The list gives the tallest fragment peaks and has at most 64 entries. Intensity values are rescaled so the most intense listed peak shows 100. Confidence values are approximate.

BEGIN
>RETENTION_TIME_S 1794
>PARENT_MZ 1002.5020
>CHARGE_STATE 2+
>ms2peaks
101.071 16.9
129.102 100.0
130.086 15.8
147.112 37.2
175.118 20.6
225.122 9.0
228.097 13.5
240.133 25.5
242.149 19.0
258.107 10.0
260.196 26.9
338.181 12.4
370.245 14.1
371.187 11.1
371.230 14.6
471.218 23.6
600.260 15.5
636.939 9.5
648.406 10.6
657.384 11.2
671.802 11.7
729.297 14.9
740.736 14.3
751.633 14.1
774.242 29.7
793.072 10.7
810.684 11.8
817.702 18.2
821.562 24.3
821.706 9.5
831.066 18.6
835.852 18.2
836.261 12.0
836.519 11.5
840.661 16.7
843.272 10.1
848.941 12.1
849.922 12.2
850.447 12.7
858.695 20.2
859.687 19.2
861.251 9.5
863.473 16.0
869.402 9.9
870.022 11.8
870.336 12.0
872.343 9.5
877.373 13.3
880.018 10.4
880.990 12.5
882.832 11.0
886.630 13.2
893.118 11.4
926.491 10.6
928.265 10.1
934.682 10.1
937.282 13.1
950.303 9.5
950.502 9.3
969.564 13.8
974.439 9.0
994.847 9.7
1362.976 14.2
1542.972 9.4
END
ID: (fo)-AQKDEEKM(ox)EIQEIQLK
Confidence in the match: weak, 40%
Not ruled out: n/a
Observed mass: 2002.989 Da
Fragment annotation: 129.102: y1-H2O | 147.112: y1 | 260.196: y2 | 471.218: b4 | 101.071: immonium Q | 130.086: y1-NH3 | 600.260: b5 | 729.297: b6 | 371.230: y3-NH3 | 370.245: y3-H2O | 228.097: b2 | 338.181: b3-H2O

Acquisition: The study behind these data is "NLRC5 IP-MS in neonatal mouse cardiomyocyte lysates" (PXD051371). The sample analysed here came from Mus musculus. Digestion was done with trypsin. Instrument: Q Exactive HF; fragmentation: HCD.